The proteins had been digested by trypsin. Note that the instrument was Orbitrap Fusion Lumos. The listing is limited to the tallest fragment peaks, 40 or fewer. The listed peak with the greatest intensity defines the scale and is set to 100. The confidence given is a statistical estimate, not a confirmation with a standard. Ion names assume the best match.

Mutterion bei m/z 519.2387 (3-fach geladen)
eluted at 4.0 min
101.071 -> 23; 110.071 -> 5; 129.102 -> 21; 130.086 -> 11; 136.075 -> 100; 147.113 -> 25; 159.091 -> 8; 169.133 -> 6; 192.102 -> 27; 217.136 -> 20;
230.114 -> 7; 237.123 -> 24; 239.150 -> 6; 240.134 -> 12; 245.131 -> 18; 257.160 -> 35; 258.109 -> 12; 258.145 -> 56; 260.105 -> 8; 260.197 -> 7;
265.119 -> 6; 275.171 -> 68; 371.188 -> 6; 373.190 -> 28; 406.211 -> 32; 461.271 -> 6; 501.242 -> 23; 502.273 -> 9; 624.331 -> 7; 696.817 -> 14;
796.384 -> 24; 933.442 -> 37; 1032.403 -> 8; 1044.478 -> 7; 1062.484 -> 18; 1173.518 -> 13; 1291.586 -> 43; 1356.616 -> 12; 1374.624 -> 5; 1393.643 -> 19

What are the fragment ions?
147.11 [y1] | 260.20 [y2] | 461.27 [y4] | 624.33 [y5] | 796.38 [y7] | 933.44 [y8] | 1062.48 [y9] | 1291.59 [y11] | 696.82 [y12 2+] | 265.12 [b2] | 129.10 [y1-H2O] | 130.09 [y1-NH3] | 1044.48 [y9-H2O] | 1173.52 [y10-NH3] | 1374.62 [y12-H2O] | 237.12 [a2] | 230.11 [TQ internal] | 258.11 [QE internal] | 101.07 [immonium Q] | 110.07 [immonium H] | 136.08 [immonium Y]

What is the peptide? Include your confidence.
YTTQEHGDYSNIK
Reliability: 99%
Runners-up: none in contention

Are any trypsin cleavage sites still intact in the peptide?
None were missed.

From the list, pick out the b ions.
b2.